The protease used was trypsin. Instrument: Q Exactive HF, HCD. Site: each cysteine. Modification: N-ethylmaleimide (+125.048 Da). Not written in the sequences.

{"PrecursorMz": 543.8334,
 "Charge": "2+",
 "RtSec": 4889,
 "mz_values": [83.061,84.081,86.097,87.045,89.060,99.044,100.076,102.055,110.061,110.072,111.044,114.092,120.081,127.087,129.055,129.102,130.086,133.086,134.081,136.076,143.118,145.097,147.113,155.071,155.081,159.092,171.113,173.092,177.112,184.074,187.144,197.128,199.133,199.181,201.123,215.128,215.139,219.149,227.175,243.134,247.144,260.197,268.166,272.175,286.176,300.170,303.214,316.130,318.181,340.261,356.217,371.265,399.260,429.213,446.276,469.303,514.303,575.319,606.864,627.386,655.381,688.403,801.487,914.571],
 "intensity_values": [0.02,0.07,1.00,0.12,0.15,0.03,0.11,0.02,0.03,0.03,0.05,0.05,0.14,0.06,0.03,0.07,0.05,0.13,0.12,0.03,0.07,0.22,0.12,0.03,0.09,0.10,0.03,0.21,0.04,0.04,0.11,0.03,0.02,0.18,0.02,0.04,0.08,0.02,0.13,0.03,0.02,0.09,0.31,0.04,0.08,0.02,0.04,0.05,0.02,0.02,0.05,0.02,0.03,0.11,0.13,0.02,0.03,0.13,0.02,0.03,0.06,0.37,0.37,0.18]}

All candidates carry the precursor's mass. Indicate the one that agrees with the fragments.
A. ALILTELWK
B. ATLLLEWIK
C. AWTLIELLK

Final answer: B, ATLLLEWIK.

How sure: very strong
What each peak is: {"immonium L/I": 86.097, "y5": 688.403, "y6": 801.487, "b3-H2O": 268.166, "a2": 145.097, "b2": 173.092, "int. LL-CO": 199.181, "y7": 914.571, "int. LL": 227.175, "y4": 575.319, "y3": 446.276, "y1": 147.113, "int. TL-CO": 187.144, "int. LEW": 429.213, "immonium W": 159.092, "y2": 260.197, "b2-H2O": 155.081, "b3": 286.176, "int. TL": 215.139, "y1-H2O": 129.102, "immonium K-NH3": 84.081, "int. LLE": 356.217, "y1-NH3": 130.086, "int. EW": 316.130, "int. WI-CO": 272.175, "int. LE": 243.134, "int. TL-H2O": 197.128, "b4": 399.260, "int. LLLE": 469.303, "a4": 371.265, "int. WI": 300.170, "int. LLL": 340.261, "immonium E": 102.055}